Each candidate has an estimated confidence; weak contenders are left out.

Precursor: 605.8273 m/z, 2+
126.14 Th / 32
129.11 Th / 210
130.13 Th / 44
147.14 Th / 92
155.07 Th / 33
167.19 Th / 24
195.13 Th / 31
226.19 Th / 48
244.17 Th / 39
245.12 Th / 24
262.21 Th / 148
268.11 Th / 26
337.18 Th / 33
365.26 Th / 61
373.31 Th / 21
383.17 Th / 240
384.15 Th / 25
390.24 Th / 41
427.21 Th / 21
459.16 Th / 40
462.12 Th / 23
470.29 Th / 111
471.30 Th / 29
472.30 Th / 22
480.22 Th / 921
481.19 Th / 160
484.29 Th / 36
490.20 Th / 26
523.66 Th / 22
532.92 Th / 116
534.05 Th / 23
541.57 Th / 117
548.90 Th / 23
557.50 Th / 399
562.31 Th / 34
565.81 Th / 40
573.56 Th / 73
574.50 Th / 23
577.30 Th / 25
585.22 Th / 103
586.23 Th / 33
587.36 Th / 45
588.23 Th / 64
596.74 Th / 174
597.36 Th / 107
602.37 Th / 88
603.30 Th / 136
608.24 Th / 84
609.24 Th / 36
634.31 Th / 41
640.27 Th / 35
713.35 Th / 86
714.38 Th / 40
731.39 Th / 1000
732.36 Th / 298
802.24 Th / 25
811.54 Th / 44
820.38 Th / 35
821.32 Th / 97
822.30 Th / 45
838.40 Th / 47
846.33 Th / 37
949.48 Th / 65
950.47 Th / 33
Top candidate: PPGLDPPFKDK (confidence 99%)
PTMs: none; Monoisotopic mass: 1209.6394 Da; Mass error: +0.6 ppm; Explained intensity: 67%; Cleavages seen: 8 of 10; Precursor neutral mass: 1209.640 Da; Stretches of unproven order: G3-L4, P7-F8
Marked peaks: 147.14 is y1 | 262.21 is y2 | 390.24 is y3 | 634.31 is y5 | 731.39 is y6 | 846.33 is y7 | 557.50 is y10++ | 195.13 is b2 | 365.26 is b4 | 480.22 is b5 | 577.30 is b6 | 821.32 is b8 | 949.48 is b9 | 532.92 is b10++ | 129.11 is y1-H2O | 244.17 is y2-H2O | 713.35 is y6-H2O | 462.12 is b5-H2O | 167.19 is a2 | 337.18 is a4 | 596.74 is parent-H2O++ | 481.19 is b5 13C | 732.36 is y6 13C | 822.30 is b8 13C | 950.47 is b9 13C

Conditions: Digestion was done with trypsin. Fragmentation technique: HCD. Fragment m/z values are accurate only to about 0.5.